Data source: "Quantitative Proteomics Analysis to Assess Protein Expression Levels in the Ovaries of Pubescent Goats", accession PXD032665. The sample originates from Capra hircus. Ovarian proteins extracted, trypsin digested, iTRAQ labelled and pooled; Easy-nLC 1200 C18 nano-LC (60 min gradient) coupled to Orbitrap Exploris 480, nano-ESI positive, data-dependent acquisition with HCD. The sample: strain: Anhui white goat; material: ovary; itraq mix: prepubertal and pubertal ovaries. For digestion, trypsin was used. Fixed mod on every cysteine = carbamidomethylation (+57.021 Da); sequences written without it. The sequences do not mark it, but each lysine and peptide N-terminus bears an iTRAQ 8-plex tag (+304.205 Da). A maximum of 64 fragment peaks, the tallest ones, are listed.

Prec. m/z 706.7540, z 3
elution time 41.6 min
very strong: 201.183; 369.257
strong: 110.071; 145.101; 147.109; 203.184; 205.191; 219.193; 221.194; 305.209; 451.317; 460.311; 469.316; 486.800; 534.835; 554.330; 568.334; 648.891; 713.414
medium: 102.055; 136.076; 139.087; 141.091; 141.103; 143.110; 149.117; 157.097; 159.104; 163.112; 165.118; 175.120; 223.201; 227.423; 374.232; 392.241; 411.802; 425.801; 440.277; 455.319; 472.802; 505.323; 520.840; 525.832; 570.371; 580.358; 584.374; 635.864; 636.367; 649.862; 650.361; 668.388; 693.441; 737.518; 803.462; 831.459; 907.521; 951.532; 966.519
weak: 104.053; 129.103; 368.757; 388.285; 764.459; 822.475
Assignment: KISMVEELEK, 0.99
PTMs: only the fixed ones
Formula: C73[13C]21H164N21[15N]3O27S
Monoisotopic mass: 2117.2534 Da
Error: -6.2 ppm
Matched intensity: 34%
Cleavages seen: 9 of 9
Stretches of unproven order: none
Assigned peaks: 102.055 -> immonium E, 104.053 -> immonium M, 305.209 -> tag ion, 369.257 -> b1++, 425.801 -> b2++, 451.317 -> y1, 460.311 -> b3-H2O++, 469.316 -> b3++, 525.832 -> b4-H2O++, 534.835 -> b4++, 580.358 -> y2, 584.374 -> b5++, 648.891 -> b6++, 693.441 -> y3, 713.414 -> b7++, 737.518 -> b1, 822.475 -> y4, 951.532 -> y5